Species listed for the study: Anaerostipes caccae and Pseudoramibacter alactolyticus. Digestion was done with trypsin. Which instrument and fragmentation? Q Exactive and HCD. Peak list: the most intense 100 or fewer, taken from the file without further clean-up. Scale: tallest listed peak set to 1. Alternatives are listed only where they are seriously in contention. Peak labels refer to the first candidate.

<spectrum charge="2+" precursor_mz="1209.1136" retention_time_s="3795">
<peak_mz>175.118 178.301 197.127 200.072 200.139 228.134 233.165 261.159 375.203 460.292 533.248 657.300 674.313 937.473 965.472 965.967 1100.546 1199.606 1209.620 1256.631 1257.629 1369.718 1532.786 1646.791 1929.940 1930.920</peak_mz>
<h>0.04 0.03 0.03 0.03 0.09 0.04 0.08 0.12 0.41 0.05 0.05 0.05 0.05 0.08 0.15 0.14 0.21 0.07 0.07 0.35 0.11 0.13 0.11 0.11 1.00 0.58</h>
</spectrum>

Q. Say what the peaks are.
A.
  175.118 y1
  937.473 y8
  1100.546 y9
  1199.606 y10
  1256.631 y11
  1369.718 y12
  1532.786 y13
  1646.791 y14
  1929.940 y17
  965.472 y17++
  261.159 b2
  375.203 b3
  233.165 a2
  200.139 int(LN-CO)
  228.134 int(LN)
  674.313 int(PGENYL)
  965.967 y17++ iso1
  1257.629 y11 iso1

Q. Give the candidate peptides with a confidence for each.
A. FLNIPGENYLGVYSANEFLTR
Assignment confidence: 99%

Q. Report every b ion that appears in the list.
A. b2 and b3.